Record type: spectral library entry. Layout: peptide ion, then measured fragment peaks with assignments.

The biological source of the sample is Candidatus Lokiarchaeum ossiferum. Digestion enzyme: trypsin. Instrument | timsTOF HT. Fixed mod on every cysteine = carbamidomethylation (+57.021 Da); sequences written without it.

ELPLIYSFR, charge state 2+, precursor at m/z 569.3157
420.249 : 296
432.234 : 203
448.247 : 450
448.257 : 425 y7^2
460.236 : 253
519.299 : 260
559.665 : 371
566.250 : 333
566.363 : 499 b5
566.374 : 417
567.389 : 217
572.286 : 645 y4
633.268 : 415
650.968 : 389
655.343 : 217
658.891 : 220
665.344 : 234
681.699 : 359
685.366 : 817 y5
685.382 : 395
686.370 : 950
706.296 : 205
729.377 : 241
771.772 : 274
776.421 : 279
789.812 : 212
798.442 : 434 b7-H2O
798.459 : 411 y6
807.416 : 455
826.387 : 212
838.324 : 225
840.834 : 270
859.852 : 205
863.356 : 266
895.505 : 999 y7
912.563 : 205
923.004 : 208
954.882 : 253
1001.441 : 253
1494.509 : 209
Match confidence: 0.98